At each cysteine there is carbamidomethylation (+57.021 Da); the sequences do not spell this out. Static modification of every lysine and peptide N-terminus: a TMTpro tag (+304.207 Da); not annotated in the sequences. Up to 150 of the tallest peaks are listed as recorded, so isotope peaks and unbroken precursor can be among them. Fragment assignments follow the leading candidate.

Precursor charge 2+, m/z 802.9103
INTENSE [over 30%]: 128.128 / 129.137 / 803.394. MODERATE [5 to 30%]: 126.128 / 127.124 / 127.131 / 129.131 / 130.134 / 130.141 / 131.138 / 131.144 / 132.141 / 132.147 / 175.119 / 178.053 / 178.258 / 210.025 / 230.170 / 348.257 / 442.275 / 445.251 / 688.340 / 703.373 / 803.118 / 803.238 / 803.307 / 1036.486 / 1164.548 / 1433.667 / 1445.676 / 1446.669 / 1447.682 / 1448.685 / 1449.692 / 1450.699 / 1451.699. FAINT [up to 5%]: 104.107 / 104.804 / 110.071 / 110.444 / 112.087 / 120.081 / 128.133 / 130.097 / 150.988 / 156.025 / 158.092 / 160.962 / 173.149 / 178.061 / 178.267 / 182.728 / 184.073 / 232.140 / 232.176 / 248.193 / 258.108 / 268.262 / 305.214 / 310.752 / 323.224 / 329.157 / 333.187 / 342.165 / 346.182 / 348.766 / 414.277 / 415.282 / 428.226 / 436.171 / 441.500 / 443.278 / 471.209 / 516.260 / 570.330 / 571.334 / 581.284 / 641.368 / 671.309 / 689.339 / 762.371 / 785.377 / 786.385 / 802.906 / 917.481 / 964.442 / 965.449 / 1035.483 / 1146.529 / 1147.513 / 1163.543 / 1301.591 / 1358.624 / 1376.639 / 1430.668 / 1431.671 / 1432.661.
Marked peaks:
175.119	y1 +R
232.140	y2 +G
346.182	y3 +N
445.251	y4 +V
688.340	y6 +NE
964.442	y8 +FE
1035.483	y9 +A
1163.543	y10 +Q
442.275	b1 +H
570.330	b2 +Q
641.368	b3 +A
917.481	b5 +FE
516.260	b6²⁺ +N
158.092	y1-NH3
329.157	y3-NH3
428.226	y4-NH3
671.309	y6-NH3
1146.529	y10-NH3
414.277	a1
802.906	prec²⁺
110.071	immonium H
112.087	immonium R-NH3
120.081	immonium F
305.214	cleaved tag
126.128	tag reporter
127.124	tag reporter
127.131	tag reporter
128.128	tag reporter
128.133	tag reporter
129.131	tag reporter
129.137	tag reporter
130.134	tag reporter
130.141	tag reporter
131.138	tag reporter
131.144	tag reporter
132.141	tag reporter
132.147	tag reporter
415.282	a1 isotope
443.278	b1 isotope
571.334	b2 isotope
689.339	y6 isotope
Candidate: HQAFENEVNGR
Confidence in the match: 0.99
Intensity explained: 49%
Cleavages seen: 9 of 10
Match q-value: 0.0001
Protein: Spectrin alpha chain, erythrocytic 1 (Spta1, P08032)
Residues: 1539-1549
Observed mass: 1603.806 Da
Order taken from the database: F4-E5

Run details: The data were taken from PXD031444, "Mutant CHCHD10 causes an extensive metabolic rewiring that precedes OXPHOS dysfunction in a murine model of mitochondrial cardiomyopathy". Sample from Mus musculus. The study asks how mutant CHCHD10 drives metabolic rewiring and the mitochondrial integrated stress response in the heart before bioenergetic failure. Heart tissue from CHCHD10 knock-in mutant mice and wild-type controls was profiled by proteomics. Conditions of this sample: material: heart. Proteins were proteolysed with trypsin. Spectra were recorded on Orbitrap Fusion Lumos using HCD fragmentation.